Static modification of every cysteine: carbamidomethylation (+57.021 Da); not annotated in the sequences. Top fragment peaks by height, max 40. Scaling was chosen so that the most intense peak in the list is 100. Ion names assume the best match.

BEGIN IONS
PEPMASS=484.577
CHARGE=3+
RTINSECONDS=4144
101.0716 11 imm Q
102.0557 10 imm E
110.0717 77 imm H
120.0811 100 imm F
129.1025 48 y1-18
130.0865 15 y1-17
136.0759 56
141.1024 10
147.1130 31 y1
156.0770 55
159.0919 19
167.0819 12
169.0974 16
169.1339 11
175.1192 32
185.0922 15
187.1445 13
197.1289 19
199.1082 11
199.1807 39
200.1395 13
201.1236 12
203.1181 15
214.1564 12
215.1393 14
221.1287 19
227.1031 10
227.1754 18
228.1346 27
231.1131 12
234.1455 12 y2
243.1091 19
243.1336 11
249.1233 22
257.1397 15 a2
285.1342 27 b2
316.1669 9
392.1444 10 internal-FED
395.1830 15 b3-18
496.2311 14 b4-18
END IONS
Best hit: HFQTVTFEDLSK
How sure: probable
Also possible: none found
PTMs: none | Formula: C66H98N16O21 | Calculated mass: 1450.7092 Da | Backbone bonds with an ion: 3 of 11 | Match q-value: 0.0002 | Species: Staphylococcus aureus | Stretches of unproven order: H1-F2, Q3-L10

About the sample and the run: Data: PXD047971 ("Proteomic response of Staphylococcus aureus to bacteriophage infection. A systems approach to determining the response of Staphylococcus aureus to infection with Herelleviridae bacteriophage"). The sample was obtained from Staphylococcus aureus. Sample conditions: strain: SA191REV (sequence type 239); material: cells; medium: LB. Proteins were proteolysed with trypsin. The mass spectrometer was Q Exactive HF.